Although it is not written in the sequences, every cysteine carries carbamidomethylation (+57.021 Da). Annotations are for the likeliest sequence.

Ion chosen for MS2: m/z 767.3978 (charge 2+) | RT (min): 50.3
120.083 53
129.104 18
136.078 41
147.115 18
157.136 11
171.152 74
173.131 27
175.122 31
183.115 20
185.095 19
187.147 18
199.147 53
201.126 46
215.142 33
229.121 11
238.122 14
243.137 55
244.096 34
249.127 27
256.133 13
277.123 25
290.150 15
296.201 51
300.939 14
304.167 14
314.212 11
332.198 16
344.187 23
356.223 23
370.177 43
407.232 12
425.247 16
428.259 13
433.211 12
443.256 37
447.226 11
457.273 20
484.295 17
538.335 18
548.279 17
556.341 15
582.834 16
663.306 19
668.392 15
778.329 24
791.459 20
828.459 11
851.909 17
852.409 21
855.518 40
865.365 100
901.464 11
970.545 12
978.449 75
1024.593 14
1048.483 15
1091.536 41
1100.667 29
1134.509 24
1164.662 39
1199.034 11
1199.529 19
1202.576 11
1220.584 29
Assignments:
147.115 y1
332.198 y3
447.226 y4
548.279 y5
663.306 y6
778.329 y7
865.365 y8
978.449 y9
1091.536 y10
1220.584 y11
201.126 b2
314.212 b3
443.256 b4
556.341 b5
129.104 y1-H2O
183.115 b2-H2O
296.201 b3-H2O
425.247 b4-H2O
538.335 b5-H2O
173.131 a2
344.187 TIE internal
356.223 IEL internal
457.273 TIEL internal
Putative IDs:
- VTIELLSDDTDNAK, high
Modifications: none; Chemical formula: C64H108N16O27; Precursor mass error: +15.7 ppm; Matched intensity: 41%; Cleavages seen: 11 of 13; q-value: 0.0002; Precursor neutral mass: 1532.781 Da; Residues whose order the peaks leave open: V1-T2, N12-A13

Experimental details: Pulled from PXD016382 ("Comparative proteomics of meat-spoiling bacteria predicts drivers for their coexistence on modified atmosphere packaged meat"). The proteins had been digested by trypsin. How were the spectra acquired? On Q Exactive HF-X, using HCD.